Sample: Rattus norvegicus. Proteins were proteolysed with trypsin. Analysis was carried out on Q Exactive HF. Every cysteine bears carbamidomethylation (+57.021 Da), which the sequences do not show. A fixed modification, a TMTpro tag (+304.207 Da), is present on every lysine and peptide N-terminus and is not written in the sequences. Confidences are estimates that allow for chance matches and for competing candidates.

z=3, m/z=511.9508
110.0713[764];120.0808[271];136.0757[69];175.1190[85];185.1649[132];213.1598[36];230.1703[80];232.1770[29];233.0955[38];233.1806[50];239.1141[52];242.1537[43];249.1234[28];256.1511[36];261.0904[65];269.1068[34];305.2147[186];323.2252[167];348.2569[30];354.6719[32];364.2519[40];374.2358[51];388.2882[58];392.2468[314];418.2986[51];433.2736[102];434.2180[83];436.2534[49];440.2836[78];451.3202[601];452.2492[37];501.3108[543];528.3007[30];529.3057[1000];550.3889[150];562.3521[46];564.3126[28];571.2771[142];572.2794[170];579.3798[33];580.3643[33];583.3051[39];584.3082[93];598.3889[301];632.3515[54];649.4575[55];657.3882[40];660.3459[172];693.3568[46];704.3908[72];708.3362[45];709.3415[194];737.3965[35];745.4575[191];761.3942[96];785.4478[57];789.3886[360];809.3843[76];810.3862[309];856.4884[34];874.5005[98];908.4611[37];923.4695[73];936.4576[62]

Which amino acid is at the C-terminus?
Lysine [K].

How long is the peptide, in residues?
Residues: 7.

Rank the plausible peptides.
1. SHMEFFK 99%

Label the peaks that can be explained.
110.07 imm H
120.08 imm F
233.10 internal ME-CO
256.15 b2-H2O++
261.09 internal ME
269.11 internal HM
305.21 whole tag
364.25 a1
392.25 b1
451.32 y1
501.31 a2
529.31 b2
598.39 y2
632.35 a3
660.35 b3
745.46 y3
761.39 a4
789.39 b4
856.49 y4-H2O
874.50 y4
908.46 a5
936.46 b5

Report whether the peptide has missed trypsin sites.
Zero.

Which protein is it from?
Spectrin repeat containing nuclear envelope protein 1 (Syne1, A0ABK0LEP2), residues 5022 to 5028; the same sequence is also encoded elsewhere (other genes: 1).